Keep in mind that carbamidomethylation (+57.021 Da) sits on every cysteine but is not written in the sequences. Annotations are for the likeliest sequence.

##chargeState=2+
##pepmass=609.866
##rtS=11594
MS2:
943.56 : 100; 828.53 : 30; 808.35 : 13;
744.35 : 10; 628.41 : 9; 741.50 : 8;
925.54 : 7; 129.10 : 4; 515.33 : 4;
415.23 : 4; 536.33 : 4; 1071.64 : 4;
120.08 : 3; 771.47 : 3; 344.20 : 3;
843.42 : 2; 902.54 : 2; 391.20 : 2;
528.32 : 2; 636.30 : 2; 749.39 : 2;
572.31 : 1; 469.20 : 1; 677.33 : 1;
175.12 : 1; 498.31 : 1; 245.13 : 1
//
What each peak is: 120.08 [imm F], 175.12 [y1], 391.20 [b3], 498.31 [y4-NH3], 515.33 [y4], 536.33 [y9(2+)], 628.41 [y5], 741.50 [y6], 828.53 [y7], 943.56 [y8]
Top candidate: FKDSLLNLLR - 99%
Chemical formula: C56H95N15O15
Intensity explained: 72%
Backbone bonds with an ion: 7 of 9
Source protein: Heat shock protein 90, putative (BN1205_014980, A0A0F7UMP6)
Location: 549-558

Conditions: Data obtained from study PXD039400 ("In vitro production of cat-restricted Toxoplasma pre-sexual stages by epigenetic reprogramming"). Species listed for the study: Homo sapiens and Toxoplasma gondii RH. Sample conditions: strain: RH AP2XII-1 mAID / AP2XI-2 mAID; material: infected human foreskin fibroblast cells; genotype: AP2XII-1 and AP2XI-2 conditional double knockdown (auxin-inducible degron); treatment: indole-3-acetic acid (AP2 depletion); time: 48 h; medium: DMEM with 10% fetal bovine serum. Digest: trypsin. Instrument of acquisition: Q Exactive HF.